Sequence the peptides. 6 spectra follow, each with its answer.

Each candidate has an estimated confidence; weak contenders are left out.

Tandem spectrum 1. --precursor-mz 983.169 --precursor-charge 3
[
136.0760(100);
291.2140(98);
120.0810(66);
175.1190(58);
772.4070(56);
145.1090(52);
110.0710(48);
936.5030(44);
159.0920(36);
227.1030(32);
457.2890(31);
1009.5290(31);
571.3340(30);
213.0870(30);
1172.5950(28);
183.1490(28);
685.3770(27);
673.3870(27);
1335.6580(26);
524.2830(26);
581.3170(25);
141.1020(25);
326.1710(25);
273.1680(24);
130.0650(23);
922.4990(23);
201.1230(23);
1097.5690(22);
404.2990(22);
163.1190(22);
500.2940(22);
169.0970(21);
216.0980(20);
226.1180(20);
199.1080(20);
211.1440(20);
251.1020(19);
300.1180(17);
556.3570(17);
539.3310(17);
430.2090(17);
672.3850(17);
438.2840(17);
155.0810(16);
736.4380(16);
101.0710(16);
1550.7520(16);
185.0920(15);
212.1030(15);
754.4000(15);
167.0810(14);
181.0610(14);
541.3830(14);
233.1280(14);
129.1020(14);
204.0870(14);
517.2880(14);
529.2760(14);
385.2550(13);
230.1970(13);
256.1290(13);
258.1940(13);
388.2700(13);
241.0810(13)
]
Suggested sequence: [iTRAQ4plex]-INQANSPDLLSVSQYYSGELVSYVR at M+1
Confidence: 0.99
Explained intensity: 38%
Taxon: Mus musculus
Residues whose order the peaks leave open: N2-Q3, P7-L9, L10-V12, S13-Q14, G18-E19, L20-V21, S22-V24
Fragment matches: 136.0760 = imm Y | 175.1190 = y(1) | 772.4070 = b(6) | 145.1090 = whole tag | 1009.5290 = y(9) | 571.3340 = b(4) | 1172.5950 = y(10) | 685.3770 = b(5) | 1335.6580 = y(11) | 524.2830 = y(4) | 326.1710 = internal PDL | 922.4990 = y(8) | 1097.5690 = b(9) | 500.2940 = b(3) | 300.1180 = internal SPD | 736.4380 = y(6) | 101.0710 = imm Q | 1550.7520 = y(13) | 754.4000 = b(6)-H2O | 230.1970 = a(1) | 258.1940 = b(1)

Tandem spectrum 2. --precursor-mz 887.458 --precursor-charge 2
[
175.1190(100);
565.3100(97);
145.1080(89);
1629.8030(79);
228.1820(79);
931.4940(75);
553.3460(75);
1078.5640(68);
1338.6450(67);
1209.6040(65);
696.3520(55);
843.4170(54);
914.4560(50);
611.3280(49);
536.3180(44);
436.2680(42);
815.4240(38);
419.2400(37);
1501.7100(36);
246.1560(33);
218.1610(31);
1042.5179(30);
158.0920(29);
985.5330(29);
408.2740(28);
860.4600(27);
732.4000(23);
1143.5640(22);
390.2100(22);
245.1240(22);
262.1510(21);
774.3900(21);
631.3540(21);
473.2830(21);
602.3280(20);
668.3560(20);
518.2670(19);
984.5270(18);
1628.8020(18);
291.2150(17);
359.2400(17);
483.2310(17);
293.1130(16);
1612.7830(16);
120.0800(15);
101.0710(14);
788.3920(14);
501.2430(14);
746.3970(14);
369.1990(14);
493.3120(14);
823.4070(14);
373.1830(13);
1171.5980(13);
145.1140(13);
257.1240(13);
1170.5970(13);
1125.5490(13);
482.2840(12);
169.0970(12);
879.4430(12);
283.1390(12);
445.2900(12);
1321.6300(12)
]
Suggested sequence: K[iTRAQ4plex]YEMFAQTLQQSR
Confidence: 0.98
Explained intensity: 63%
Taxon: Mus musculus
Residues whose order the peaks leave open: none
Fragment matches: 175.1190 = y(1) | 565.3100 = b(3) | 145.1080 = whole tag | 931.4940 = y(8) | 1078.5640 = y(9) | 1338.6450 = y(11) | 1209.6040 = y(10) | 696.3520 = b(4) | 843.4170 = b(5) | 914.4560 = b(6) | 436.2680 = b(2) | 815.4240 = a(5) | 419.2400 = b(2)-NH3 | 1501.7100 = y(12) | 1042.5179 = b(7) | 158.0920 = y(1)-NH3 | 408.2740 = a(2) | 860.4600 = y(7) | 732.4000 = y(6) | 1143.5640 = b(8) | 390.2100 = y(3) | 245.1240 = y(2)-NH3 | 262.1510 = y(2) | 631.3540 = y(5) | 668.3560 = a(4) | 518.2670 = y(4) | 293.1130 = internal YE | 120.0800 = imm F | 101.0710 = imm Q | 501.2430 = y(4)-NH3 | 373.1830 = y(3)-NH3 | 257.1240 = internal QQ | 1125.5490 = b(8)-H2O | 1321.6300 = y(11)-NH3

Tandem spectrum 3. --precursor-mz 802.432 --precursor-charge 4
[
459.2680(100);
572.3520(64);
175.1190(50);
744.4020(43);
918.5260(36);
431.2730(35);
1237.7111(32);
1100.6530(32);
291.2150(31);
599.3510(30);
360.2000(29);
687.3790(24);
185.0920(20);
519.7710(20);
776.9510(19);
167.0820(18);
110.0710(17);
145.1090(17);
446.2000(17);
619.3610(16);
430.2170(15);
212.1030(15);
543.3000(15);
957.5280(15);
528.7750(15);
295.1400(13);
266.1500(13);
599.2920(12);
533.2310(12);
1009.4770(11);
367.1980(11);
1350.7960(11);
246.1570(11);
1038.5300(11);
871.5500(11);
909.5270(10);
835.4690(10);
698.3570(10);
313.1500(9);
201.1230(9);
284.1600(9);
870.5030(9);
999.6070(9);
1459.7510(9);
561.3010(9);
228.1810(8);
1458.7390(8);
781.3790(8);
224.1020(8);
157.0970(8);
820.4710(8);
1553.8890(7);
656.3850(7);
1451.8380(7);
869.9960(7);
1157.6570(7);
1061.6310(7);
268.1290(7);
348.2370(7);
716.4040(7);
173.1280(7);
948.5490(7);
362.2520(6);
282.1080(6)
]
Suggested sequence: [iTRAQ4plex]-TNVIN[Deamidated]GPNTVTDPSVTTLHTQK[iTRAQ4plex]PVLDR
Confidence: 0.90
Explained intensity: 71%
Residues whose order the peaks leave open: P7-D12, S14-V15, P23-D26
Fragment matches: 459.2680 = b(3) | 572.3520 = b(4) | 175.1190 = y(1) | 744.4020 = b(6) | 918.5260 = y(15)++ | 431.2730 = a(3) | 1237.7111 = y(9) | 1100.6530 = y(8) | 599.3510 = y(5) | 360.2000 = b(2) | 687.3790 = b(5) | 185.0920 = internal PS | 776.9510 = y(12)++ | 167.0820 = internal PS-H2O | 110.0710 = imm H | 145.1090 = whole tag | 619.3610 = y(9)++ | 212.1030 = internal PN | 295.1400 = internal PNT-H2O | 266.1500 = internal PSV-H2O | 1350.7960 = y(10) | 246.1570 = b(1) | 1038.5300 = b(9)-H2O | 871.5500 = y(6) | 909.5270 = y(15)-H2O++ | 313.1500 = internal PNT | 201.1230 = internal TV | 284.1600 = internal PSV | 870.5030 = y(14)++ 13C | 999.6070 = y(7) | 157.0970 = internal PS-CO | 1451.8380 = y(11) | 869.9960 = y(14)++ | 716.4040 = a(6) | 173.1280 = internal TV-CO

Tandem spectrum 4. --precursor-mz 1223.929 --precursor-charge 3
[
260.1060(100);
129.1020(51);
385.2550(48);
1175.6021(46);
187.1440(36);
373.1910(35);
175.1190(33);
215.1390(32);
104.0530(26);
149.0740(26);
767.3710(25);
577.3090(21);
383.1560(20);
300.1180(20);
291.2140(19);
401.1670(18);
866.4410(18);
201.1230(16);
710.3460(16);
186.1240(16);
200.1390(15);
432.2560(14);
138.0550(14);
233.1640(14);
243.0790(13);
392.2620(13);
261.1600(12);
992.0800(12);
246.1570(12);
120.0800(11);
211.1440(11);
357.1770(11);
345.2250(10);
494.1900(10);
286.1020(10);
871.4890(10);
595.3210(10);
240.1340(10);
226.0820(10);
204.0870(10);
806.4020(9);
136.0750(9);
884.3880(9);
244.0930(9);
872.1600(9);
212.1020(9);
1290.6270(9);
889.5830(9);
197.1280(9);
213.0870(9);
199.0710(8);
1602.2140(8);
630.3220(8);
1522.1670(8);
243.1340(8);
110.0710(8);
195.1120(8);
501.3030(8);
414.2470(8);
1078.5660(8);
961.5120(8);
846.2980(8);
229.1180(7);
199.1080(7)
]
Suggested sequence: [iTRAQ4plex]-TVSYN[Deamidated]GVLGPEC[Carbamidomethyl]GTEDINLTLDPYSENSIPLR at M+1
Confidence: 0.90
Explained intensity: 29%
Taxon: Mus musculus
Residues whose order the peaks leave open: L8-L21, Y24-I29, P30-L31
Fragment matches: 385.2550 = y(3) | 1175.6021 = y(10) | 175.1190 = y(1) | 767.3710 = b(6) | 577.3090 = b(4)-H2O | 866.4410 = b(7) | 710.3460 = b(5) | 432.2560 = b(3) | 246.1570 = b(1) | 345.2250 = b(2) | 494.1900 = internal YSEN | 595.3210 = b(4) | 136.0750 = imm Y | 1290.6270 = y(11) | 414.2470 = b(3)-H2O | 1078.5660 = y(9) | 961.5120 = b(8)-H2O

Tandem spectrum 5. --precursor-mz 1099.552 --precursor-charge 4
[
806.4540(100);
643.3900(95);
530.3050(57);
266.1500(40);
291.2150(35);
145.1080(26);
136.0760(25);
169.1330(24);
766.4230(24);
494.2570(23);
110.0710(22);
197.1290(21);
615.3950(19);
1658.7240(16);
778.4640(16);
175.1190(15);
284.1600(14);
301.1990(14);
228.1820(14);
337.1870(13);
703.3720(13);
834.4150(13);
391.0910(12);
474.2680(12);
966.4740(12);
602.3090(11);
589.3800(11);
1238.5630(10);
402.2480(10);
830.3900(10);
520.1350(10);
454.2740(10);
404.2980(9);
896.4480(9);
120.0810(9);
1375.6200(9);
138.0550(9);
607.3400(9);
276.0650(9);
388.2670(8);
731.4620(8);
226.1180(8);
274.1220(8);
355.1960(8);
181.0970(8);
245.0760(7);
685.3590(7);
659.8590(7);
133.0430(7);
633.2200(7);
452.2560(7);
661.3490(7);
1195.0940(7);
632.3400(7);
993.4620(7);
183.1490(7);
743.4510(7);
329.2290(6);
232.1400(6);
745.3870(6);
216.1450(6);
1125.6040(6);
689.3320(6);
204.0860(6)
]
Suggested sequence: [iTRAQ4plex]-ALSGGLYPVSAVLC[Carbamidomethyl]DDEIMLTIK[iTRAQ4plex]PGEHGSTYGGNPLGC[Carbamidomethyl]R at M+2
Confidence: 0.90
Explained intensity: 62%
Taxon: Mus musculus
Residues whose order the peaks leave open: S3-G5, P8-I18, M19-K23, P24-E26, G28-T30, G32-N34, P35-C38
Fragment matches: 806.4540 = b(7) | 643.3900 = b(6) | 530.3050 = b(5) | 266.1500 = internal PVS-H2O | 145.1080 = whole tag | 136.0760 = imm Y | 169.1330 = internal PV-CO | 110.0710 = imm H | 197.1290 = internal PV | 615.3950 = a(6) | 1658.7240 = y(16) | 175.1190 = y(1) | 284.1600 = internal PVS | 391.0910 = internal C[Carbamidomethyl]DD | 602.3090 = y(5) | 1238.5630 = y(12) | 830.3900 = y(8) | 520.1350 = internal C[Carbamidomethyl]DDE | 1375.6200 = y(13) | 276.0650 = internal C[Carbamidomethyl]D | 388.2670 = a(3) | 274.1220 = internal LC[Carbamidomethyl] | 355.1960 = internal PVSA | 245.0760 = internal DE | 133.0430 = imm C(cam) | 1195.0940 = y(21)++ | 993.4620 = y(9) | 329.2290 = b(2) | 216.1450 = b(1)

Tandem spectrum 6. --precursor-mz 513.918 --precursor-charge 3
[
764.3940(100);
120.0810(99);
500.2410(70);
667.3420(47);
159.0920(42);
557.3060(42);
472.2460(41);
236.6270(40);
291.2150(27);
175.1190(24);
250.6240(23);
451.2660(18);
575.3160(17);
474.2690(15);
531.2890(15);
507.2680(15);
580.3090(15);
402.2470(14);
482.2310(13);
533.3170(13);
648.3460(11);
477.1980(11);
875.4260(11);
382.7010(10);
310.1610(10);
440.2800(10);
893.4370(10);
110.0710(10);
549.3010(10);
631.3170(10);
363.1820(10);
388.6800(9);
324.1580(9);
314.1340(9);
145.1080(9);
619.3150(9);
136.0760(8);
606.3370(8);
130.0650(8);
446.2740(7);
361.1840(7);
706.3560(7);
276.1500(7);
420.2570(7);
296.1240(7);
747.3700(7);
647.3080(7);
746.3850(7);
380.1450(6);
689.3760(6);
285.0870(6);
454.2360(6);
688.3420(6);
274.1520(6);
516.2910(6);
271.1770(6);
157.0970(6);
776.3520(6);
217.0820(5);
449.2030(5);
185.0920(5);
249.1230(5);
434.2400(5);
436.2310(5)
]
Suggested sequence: [iTRAQ4plex]-MSHFEPSEYIR
Confidence: 0.99
Explained intensity: 62%
Taxon: Mus musculus
Peptide ends: one end was not made by the enzyme
Residues whose order the peaks leave open: Y9-I10
Fragment matches: 764.3940 = y(6) | 120.0810 = imm F | 500.2410 = b(3) | 667.3420 = y(5) | 472.2460 = a(3) | 175.1190 = y(1) | 250.6240 = b(3)++ | 451.2660 = y(3) | 580.3090 = y(4) | 482.2310 = b(3)-H2O | 477.1980 = internal PSEY | 875.4260 = y(7)-H2O | 382.7010 = y(6)++ | 893.4370 = y(7) | 110.0710 = imm H | 363.1820 = b(2) | 388.6800 = b(5)++ | 324.1580 = b(4)++ | 314.1340 = internal EPS | 145.1080 = whole tag | 619.3150 = a(4) | 136.0760 = imm Y | 276.1500 = b(1) | 296.1240 = internal EPS-H2O | 747.3700 = y(6)-NH3 | 647.3080 = b(4) | 746.3850 = y(6)-H2O | 380.1450 = internal SEY | 271.1770 = y(2)-NH3 | 157.0970 = internal PS-CO | 776.3520 = b(5) | 217.0820 = internal SE | 185.0920 = internal PS | 434.2400 = y(3)-NH3

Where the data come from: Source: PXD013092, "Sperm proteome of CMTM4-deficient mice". This sample is of Mus musculus origin. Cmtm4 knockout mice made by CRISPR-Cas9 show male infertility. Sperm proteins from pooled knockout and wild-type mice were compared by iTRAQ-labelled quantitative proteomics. Digestion: trypsin. Source instrument: Q Exactive.